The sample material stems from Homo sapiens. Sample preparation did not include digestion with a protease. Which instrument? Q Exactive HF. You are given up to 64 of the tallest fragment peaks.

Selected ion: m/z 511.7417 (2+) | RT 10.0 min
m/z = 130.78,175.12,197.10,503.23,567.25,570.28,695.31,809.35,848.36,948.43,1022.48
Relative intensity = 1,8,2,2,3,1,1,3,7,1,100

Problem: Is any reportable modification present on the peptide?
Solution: No modification to report.

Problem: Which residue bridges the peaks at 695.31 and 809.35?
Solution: They sit 114.04 apart, and that matches asparagine (N) (residue mass 114.04).

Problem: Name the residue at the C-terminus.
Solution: Arginine (R)

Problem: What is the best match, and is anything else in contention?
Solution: {"GRNQGGYDR": 0.99}

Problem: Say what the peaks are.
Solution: y1 175.12; b2-NH3 197.10; parent-NH3^2 503.23; y5 567.25; b6 570.28; y6 695.31; y7 809.35; b8 848.36; y8-NH3 948.43; parent 1022.48

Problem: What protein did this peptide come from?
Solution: RNA-binding protein 3 (RBM3, P98179), residues 137 to 145.

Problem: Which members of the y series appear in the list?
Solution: y1, y5, y6 and y7.